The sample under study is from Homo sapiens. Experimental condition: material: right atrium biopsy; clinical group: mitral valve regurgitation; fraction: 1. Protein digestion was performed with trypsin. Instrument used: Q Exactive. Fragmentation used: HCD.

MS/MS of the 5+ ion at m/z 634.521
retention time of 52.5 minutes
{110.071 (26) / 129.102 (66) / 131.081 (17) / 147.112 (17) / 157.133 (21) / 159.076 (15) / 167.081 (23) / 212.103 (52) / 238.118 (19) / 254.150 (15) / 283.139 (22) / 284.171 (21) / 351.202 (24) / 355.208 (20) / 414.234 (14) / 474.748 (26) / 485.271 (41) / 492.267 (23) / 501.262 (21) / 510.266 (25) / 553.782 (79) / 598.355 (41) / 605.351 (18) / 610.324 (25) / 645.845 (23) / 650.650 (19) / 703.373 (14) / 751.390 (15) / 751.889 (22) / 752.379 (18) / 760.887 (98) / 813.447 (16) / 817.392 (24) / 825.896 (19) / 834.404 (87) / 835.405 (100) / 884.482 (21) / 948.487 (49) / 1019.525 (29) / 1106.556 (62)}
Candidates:
1. KVADALTNAVAHVDDM[Oxidation]PNALSALS[Formyl]DLHAHK - 85%
Modified residues: oxidation on M16 and formylation on S24; Matched intensity: 92%; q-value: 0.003; Protein: Hemoglobin subunit alpha (HBA1, P69905); Position in protein: 62-91; Measured neutral mass: 3167.569 Da; Residues whose order the peaks leave open: K1-D4, T7-N8, V10-D14, P17-N18, S24-D25
Peak labels:
  110.07 imm. H
  129.10 y1-H2O
  131.08 internal-SA-CO
  147.11 y1
  159.08 internal-SA
  212.10 internal-PN
  283.14 internal-PNA
  284.17 y2
  355.21 y3
  414.23 b4
  474.75 y8^2
  485.27 b5
  492.27 y4
  501.26 y14^3
  510.27 y9^2
  553.78 y10^2
  598.36 b6
  605.35 y5
  610.32 y11^2
  645.85 y12^2
  650.65 b19^3
  703.37 b14^2
  751.39 y14^2
  751.89 b15-H2O^2
  752.38 b15-NH3^2
  760.89 b15^2
  813.45 b8
  817.39 y7-H2O
  825.90 b16-NH3^2
  834.40 b16^2
  835.41 y7
  884.48 b9
  948.49 y8
  1019.53 y9
  1106.56 y10